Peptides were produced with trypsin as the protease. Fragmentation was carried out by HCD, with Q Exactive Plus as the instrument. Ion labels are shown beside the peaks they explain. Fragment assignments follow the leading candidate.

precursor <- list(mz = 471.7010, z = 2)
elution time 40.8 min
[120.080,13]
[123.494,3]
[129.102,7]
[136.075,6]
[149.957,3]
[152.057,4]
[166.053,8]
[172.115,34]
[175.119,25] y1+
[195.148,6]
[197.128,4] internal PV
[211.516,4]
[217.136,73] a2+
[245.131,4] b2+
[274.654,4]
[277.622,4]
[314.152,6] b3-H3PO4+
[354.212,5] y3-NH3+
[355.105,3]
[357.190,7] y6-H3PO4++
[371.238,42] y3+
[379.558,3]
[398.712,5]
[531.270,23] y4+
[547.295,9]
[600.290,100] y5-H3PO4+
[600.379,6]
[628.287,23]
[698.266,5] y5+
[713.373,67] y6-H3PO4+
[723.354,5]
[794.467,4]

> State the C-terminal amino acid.
Arginine, written R.

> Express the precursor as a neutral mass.
941.387 Da, obtained as 2 × (m/z − 1.00728).

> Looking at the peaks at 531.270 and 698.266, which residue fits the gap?
The observed gap, 166.996, agrees with the residue mass of serine (S) with phosphorylation, 166.998.

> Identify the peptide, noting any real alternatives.
#1 MLS[+79.9663]C[+57.0215]PVR - 0.99

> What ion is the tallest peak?
m/z 600.290: y5-H3PO4+, the last 5 residues (SCPVR), charge 1+ after loss of phosphoric acid.

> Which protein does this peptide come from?
AP-4 complex accessory subunit RUSC2 (RUSC2, Q8N2Y8), residues 517 to 523.

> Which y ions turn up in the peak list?
y1, y3, y4 and y5.